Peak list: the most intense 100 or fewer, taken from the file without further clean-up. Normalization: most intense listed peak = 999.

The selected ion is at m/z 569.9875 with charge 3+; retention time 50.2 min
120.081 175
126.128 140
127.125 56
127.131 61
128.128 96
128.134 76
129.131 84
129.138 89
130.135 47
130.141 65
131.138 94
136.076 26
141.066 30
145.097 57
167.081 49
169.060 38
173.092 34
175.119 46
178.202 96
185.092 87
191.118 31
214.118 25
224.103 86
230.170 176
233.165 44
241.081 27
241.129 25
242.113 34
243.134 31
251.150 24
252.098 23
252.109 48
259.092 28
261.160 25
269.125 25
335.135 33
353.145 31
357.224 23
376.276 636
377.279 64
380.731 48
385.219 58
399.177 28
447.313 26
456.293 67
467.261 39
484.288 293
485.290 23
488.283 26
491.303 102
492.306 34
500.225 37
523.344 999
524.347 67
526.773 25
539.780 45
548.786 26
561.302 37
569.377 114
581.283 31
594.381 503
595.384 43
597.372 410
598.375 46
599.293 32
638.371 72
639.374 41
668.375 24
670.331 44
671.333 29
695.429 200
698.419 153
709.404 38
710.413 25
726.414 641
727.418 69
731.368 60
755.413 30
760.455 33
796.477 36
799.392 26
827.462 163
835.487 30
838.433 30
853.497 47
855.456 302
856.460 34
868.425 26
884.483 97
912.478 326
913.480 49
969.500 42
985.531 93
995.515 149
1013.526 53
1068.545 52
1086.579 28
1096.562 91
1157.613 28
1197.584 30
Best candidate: [TMT6plex]-ILYSFC[Carbamidomethyl]TAFK[TMT6plex]
Conf.: 0.80
Neutral mass: 1706.941 Da
Labelled peaks: 120.081: immonium F; 126.128: reporter; 127.125: reporter; 127.131: reporter; 128.128: reporter; 128.134: reporter; 129.131: reporter; 129.138: reporter; 130.135: reporter; 130.141: reporter; 131.138: reporter; 136.076: immonium Y; 145.097: internal TA-CO; 173.092: internal TA; 230.170: cleaved tag; 376.276: y1; 377.279: y1 iso1; 523.344: y2; 524.347: y2 iso1; 594.381: y3; 595.384: y3 iso1; 695.429: y4; 835.487: b5-H2O; 838.433: y5-NH3; 853.497: b5; 855.456: y5; 856.460: y5 iso1; 985.531: a6; 995.515: b6-H2O; 1013.526: b6; 1096.562: b7-H2O

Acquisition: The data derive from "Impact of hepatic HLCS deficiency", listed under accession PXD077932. Organism of origin: Mus musculus. Sample conditions: run type: fraction series; material: liver; genotype: Hlcs floxed; time: 24 h fasted; tmt mix: eGFP-injected control and iCre-injected Hlcs liver knockout; fraction: 22. The proteins underwent trypsin digestion. For these measurements the instrument was Orbitrap Fusion Lumos and fragmentation was done by HCD.